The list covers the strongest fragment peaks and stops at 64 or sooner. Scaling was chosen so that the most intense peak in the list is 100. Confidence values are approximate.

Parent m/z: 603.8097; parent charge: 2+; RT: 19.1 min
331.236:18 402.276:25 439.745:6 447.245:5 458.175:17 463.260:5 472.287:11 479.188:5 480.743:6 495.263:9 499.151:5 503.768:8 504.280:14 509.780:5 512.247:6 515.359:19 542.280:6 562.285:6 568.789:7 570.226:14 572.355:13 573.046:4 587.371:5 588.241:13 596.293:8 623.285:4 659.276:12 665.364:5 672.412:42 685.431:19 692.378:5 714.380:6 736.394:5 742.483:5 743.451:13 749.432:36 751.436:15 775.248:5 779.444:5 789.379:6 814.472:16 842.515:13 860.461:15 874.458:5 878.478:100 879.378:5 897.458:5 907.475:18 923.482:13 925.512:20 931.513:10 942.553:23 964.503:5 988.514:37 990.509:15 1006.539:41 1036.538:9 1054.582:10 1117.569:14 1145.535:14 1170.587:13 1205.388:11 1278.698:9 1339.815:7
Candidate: AEQEM[+15.9949]SLAALK
Est. probability: 99%
Other possibilities: none close
Calculated mass: 1205.5962 Da
Backbone bonds with an ion: 6 of 10
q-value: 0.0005
Organism: Mus musculus
Observed mass: 1205.605 Da
Explained peaks:
| m/z | ion |
|---|---|
| 331.236 | y3 |
| 402.276 | y4 |
| 439.745 | y8++ |
| 495.263 | y9-NH3++ |
| 503.768 | y9++ |
| 515.359 | y5 |
| 685.431 | y7-CH4SO |
| 749.432 | y7 |
| 814.472 | y8-CH4SO |
| 860.461 | y8-H2O |
| 878.478 | y8 |
| 988.514 | y9-H2O |
| 1006.539 | y9 |
| 1117.569 | y10-H2O |

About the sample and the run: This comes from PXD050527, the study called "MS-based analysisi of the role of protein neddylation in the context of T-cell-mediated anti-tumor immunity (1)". Sampled organism(s): Mus musculus. Conditions of this sample: extract: SDS-PAGE lane, in-gel tryptic digest. Digestion protease: trypsin. The measurements were made on timsTOF Pro.